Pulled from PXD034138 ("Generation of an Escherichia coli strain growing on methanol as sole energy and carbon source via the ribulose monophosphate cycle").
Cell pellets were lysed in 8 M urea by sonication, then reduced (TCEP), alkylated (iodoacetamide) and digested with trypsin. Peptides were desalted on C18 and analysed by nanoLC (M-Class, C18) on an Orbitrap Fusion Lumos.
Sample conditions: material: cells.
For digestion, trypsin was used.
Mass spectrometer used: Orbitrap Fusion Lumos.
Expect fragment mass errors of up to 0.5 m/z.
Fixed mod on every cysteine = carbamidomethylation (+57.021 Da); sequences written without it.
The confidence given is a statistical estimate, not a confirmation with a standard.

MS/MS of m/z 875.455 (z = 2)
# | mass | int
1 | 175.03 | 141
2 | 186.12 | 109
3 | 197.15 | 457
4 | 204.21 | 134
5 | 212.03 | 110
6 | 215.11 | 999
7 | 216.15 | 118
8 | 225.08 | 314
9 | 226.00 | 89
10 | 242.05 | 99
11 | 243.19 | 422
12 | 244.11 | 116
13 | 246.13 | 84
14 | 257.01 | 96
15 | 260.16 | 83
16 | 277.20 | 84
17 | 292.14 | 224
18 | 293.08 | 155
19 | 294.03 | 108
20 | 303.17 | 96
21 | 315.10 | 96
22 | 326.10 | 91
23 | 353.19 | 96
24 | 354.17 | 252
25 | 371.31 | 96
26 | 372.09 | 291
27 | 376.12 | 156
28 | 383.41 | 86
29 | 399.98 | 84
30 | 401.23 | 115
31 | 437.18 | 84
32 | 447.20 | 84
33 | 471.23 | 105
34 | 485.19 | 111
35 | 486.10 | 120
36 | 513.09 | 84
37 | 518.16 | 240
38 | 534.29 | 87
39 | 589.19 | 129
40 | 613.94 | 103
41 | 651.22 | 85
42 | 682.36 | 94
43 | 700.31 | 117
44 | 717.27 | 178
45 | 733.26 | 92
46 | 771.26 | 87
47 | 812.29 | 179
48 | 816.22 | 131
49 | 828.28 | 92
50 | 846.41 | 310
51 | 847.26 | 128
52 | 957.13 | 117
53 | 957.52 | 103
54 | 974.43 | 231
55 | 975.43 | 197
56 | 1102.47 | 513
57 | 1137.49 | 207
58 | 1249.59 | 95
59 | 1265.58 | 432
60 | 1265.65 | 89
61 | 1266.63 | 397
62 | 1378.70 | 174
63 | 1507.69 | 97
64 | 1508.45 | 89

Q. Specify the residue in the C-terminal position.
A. Lysine (K).

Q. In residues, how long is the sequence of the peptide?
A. Peptide length = 14 residues.

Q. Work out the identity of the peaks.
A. 186.12 y2-H2O | 204.21 y2 | 215.11 a2 | 225.08 b2-H2O | 243.19 b2 | 315.10 y3-H2O | 354.17 b3-H2O | 372.09 b3 | 485.19 b4 | 700.31 y6-NH3 | 717.27 y6 | 846.41 y7 | 847.26 y7 iso1 | 974.43 y8 | 1102.47 y9 | 1265.58 y10 | 1378.70 y11 | 1507.69 y12

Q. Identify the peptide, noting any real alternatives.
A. EIEIYKQELRDEGK
How sure: 99%
Other candidates: -